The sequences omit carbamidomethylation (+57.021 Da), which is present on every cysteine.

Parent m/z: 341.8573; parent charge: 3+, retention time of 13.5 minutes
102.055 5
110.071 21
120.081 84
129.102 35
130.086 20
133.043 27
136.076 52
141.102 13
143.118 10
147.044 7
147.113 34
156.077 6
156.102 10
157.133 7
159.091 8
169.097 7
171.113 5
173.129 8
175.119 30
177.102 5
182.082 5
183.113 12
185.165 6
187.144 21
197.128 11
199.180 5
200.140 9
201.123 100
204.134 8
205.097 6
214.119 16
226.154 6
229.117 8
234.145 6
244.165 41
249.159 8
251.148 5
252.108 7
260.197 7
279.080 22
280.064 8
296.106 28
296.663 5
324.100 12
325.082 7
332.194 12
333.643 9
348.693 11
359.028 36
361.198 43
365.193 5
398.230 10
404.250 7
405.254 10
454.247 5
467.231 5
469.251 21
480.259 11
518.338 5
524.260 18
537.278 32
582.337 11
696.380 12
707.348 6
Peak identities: 147.11 is y1 +K, 332.19 is y3 +NA, 469.25 is y4 +H, 582.34 is y5 +I, 696.38 is y6 +N, 348.69 is y6++, 398.23 is y7++ +V, 229.12 is b2 +DI, 129.10 is y1-H2O, 130.09 is y1-NH3, 200.14 is y2-H2O, 201.12 is a2, 365.19 is int NIH, 110.07 is imm. H
Putative peptide: DIVNIHNAK, very high, 99%
PTMs: none; Explained intensity: 30%; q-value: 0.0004

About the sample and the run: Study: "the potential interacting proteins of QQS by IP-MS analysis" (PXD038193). Source organism: Arabidopsis thaliana. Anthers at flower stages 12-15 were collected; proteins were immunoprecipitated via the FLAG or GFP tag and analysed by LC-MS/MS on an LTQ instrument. The sample: material: anthers; time: flower stage 12-15; genotype: QQS overexpression (35S:QQS-Flag); extract: anti-FLAG immunoprecipitation. Enzymatic digestion was performed using trypsin. Instrument: LTQ; fragmentation: HCD.